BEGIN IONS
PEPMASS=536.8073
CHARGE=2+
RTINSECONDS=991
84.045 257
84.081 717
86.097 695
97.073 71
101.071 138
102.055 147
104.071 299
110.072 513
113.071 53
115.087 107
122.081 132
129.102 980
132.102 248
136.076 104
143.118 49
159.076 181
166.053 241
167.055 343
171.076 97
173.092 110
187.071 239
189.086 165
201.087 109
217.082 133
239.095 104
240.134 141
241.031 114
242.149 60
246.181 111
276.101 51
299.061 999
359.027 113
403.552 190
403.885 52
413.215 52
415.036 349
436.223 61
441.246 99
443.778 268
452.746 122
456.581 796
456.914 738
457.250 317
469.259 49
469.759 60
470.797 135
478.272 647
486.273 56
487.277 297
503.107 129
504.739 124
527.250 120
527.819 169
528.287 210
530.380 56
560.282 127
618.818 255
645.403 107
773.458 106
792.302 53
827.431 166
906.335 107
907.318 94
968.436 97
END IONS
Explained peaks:
| m/z | ion |
|---|---|
| 246.181 | y2 +KV |
| 530.380 | y4 +RK |
| 645.403 | y5 +D |
| 773.458 | y6 +Q |
| 443.778 | y7^2 +L |
| 187.071 | b2 +GE |
| 827.431 | b7 |
| 478.272 | b8^2 +K |
| 469.259 | b8-H2O^2 |
| 469.759 | b8-NH3^2 |
| 159.076 | a2 |
| 528.287 | prec-NH3^2 |
| 84.045 | imm(E-H2O) |
| 84.081 | imm(K-NH3) |
| 86.097 | imm(L/I) |
| 101.071 | imm(Q) |
| 102.055 | imm(E) |
Peptide: GELQDRKKV
How sure: 0.99
Other contenders: none found
Mods: none | Chemical formula: C45H81N15O15 | Matched intensity: 30% | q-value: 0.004 | Taxon: Homo sapiens | Observed mass: 1071.600 Da | Order not fixed by the main ion series: G1-E2, R6-K7

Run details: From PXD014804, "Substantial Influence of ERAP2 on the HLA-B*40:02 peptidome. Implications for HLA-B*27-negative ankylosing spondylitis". The biological material was derived from Homo sapiens. Take into account that no protease digestion was applied to these peptides. Instrument = Q Exactive; fragmentation = HCD.